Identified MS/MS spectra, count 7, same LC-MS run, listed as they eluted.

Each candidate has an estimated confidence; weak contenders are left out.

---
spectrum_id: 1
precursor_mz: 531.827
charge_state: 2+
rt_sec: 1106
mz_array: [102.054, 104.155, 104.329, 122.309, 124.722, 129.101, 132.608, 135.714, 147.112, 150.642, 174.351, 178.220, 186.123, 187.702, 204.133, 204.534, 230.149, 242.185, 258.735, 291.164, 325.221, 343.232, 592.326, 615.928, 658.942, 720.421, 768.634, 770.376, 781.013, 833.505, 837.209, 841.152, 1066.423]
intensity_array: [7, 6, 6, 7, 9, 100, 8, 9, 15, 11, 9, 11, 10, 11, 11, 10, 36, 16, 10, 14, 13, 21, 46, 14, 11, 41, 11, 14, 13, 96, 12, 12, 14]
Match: TKLKSLTSGK
Probability: 0.99
Alternatives: -
Matched peaks: 129.101: y1-H2O, 147.112: y1, 186.123: y2-H2O, 204.133: y2, 230.149: b2, 242.185: int. KL, 291.164: y3, 325.221: b3-H2O, 343.232: b3, 592.326: y6, 720.421: y7, 833.505: y8

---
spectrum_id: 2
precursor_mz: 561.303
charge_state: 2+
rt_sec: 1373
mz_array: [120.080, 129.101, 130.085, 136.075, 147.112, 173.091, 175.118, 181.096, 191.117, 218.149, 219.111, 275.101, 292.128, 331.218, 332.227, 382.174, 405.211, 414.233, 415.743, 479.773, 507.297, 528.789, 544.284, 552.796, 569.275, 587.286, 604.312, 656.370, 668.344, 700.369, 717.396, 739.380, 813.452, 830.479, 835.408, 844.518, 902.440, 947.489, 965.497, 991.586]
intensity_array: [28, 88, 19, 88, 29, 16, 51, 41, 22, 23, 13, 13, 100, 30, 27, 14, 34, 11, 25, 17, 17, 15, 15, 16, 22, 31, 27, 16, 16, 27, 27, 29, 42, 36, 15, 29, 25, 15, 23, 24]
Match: YQLISGERR
Probability: 0.99
Alternatives: -
Matched peaks: 136.075: Imm-Y, 175.118: y1, 275.101: b2-NH3, 292.128: b2, 331.218: y2, 405.211: b3, 415.743: y7^2, 479.773: y8^2, 552.796: prec-NH3^2, 587.286: y5-NH3, 604.312: y5, 700.369: y6-NH3, 717.396: y6, 813.452: y7-NH3, 830.479: y7, 947.489: b8

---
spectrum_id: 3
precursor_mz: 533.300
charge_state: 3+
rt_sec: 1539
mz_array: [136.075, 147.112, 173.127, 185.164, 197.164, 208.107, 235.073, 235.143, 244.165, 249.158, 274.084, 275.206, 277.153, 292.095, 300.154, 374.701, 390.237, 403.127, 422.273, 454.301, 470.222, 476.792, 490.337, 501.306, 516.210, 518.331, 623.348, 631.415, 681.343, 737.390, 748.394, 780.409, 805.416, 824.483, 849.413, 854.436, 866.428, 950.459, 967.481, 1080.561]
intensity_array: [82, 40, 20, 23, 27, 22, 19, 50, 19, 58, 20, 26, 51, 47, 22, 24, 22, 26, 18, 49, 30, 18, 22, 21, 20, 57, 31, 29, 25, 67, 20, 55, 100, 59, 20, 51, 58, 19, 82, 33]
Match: KIYLITENSNFKK
Probability: 0.99
Alternatives: -
Matched peaks: 136.075: Imm-Y, 147.112: y1, 275.206: y2, 390.237: int. IYL, 422.273: y3, 490.337: a4, 501.306: b4-NH3, 518.331: b4, 623.348: y5, 631.415: b5, 737.390: y6, 849.413: y7-NH3, 866.428: y7, 950.459: y8-NH3, 967.481: y8, 1080.561: y9

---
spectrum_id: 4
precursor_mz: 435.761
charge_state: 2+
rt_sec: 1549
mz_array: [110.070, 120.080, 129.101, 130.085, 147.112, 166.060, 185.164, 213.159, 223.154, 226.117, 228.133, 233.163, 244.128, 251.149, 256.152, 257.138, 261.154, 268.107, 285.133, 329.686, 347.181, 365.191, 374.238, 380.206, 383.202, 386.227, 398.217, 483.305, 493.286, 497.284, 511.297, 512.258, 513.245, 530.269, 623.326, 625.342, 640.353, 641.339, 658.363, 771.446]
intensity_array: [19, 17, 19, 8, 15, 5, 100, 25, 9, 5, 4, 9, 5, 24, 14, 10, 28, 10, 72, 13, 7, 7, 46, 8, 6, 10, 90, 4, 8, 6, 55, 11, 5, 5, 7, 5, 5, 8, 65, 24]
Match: VLFHLNK
Probability: 0.99
Alternatives: -
Matched peaks: 110.070: Imm-H, 120.080: Imm-F, 129.101: y1-H2O, 130.085: y1-NH3, 147.112: y1, 185.164: a2, 213.159: b2, 223.154: int. HL-CO, 228.133: int. LN, 244.128: y2-NH3, 251.149: int. HL, 256.152: y4^2, 257.138: int. FH-CO, 261.154: y2, 285.133: int. FH, 329.686: y5^2, 365.191: int. HLN, 374.238: y3, 386.227: y6^2, 398.217: int. LFH, 493.286: y4-H2O, 497.284: b4, 511.297: y4, 512.258: int. FHLN, 641.339: y5-NH3, 658.363: y5, 771.446: y6

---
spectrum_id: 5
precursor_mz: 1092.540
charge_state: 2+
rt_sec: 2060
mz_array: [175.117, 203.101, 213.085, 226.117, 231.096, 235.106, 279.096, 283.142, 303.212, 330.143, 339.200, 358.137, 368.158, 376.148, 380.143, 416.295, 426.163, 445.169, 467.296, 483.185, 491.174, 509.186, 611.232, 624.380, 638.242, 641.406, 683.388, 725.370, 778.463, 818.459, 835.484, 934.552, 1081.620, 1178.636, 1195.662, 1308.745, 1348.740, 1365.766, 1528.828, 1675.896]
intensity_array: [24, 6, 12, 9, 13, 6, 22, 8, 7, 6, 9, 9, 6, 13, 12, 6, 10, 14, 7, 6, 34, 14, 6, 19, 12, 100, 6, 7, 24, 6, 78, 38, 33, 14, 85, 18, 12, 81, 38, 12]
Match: ETYDFYGINFVGHPQLKR
Probability: 0.99
Alternatives: -
Matched peaks: 175.117: y1, 203.101: a2, 213.085: b2-H2O, 226.117: int. PQ, 231.096: b2, 279.096: int. YD, 303.212: y2, 339.200: int. PQL, 368.158: int. FYG, 376.148: b3-H2O, 380.143: int. TYD, 416.295: y3, 426.163: int. YDF, 467.296: int. PQLK, 483.185: int. DFYG, 491.174: b4-H2O, 509.186: b4, 624.380: y5-NH3, 638.242: b5-H2O, 641.406: y5, 683.388: y12^2, 778.463: y6, 818.459: y7-NH3, 835.484: y7, 934.552: y8, 1081.620: y9, 1178.636: y10-NH3, 1195.662: y10, 1308.745: y11, 1348.740: y12-NH3, 1365.766: y12, 1528.828: y13, 1675.896: y14

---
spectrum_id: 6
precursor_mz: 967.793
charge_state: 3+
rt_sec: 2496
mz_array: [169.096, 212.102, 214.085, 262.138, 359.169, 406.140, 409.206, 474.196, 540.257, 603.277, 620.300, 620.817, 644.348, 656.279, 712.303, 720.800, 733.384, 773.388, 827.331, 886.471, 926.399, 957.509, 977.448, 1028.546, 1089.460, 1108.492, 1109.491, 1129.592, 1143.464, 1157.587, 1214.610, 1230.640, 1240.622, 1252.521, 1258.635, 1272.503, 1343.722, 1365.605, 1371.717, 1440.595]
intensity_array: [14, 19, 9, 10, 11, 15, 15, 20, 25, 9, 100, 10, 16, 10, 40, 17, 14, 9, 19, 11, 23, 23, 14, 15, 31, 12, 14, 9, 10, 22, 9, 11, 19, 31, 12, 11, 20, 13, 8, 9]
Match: FKRPDELAAETIQFM[Oxidation]MDELPNFDK
Probability: 0.95
Alternatives: -
Matched peaks: 212.102: int. PN, 262.138: y2, 359.169: int. PNF, 409.206: y3, 474.196: int. PNFD, 603.277: y5-NH3, 620.300: y5, 620.817: b11-H2O^2, 644.348: b5, 733.384: y6, 773.388: b6, 886.471: b7, 957.509: b8, 977.448: y8, 1028.546: b9, 1108.492: y9, 1109.491: y9 M+1, 1129.592: a10, 1157.587: b10, 1230.640: a11, 1240.622: b11-H2O, 1258.635: b11, 1343.722: a12, 1371.717: b12

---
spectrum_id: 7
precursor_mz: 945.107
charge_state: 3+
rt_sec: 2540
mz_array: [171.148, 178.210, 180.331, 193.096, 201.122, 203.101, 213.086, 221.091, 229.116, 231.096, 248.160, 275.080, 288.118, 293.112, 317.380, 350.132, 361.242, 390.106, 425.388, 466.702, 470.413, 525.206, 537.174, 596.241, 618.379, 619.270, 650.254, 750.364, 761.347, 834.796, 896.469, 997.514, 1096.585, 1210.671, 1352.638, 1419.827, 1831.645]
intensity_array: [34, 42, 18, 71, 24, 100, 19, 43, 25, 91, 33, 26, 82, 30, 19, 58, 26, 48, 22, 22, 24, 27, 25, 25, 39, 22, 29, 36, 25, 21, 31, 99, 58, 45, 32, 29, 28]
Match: TEGYEVVYFC[Carbamidomethyl]NDFLVTYDKELTK
Probability: 0.90
Alternatives: -
Matched peaks: 193.096: int. GY-CO, 201.122: int. VT, 203.101: a2, 213.086: b2-H2O, 221.091: int. GY, 229.116: int. EV, 231.096: b2, 248.160: y2, 275.080: int. C[Carbamidomethyl]N, 288.118: b3, 293.112: int. YE, 350.132: int. EGY, 361.242: y3, 390.106: int. C[Carbamidomethyl]ND, 537.174: int. FC[Carbamidomethyl]ND, 618.379: y5, 896.469: y7, 997.514: y8, 1096.585: y9

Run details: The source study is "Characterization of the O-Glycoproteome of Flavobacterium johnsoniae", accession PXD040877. Derived from Flavobacterium johnsoniae UW101. Enzyme: trypsin. The instrument used was Orbitrap Fusion Lumos.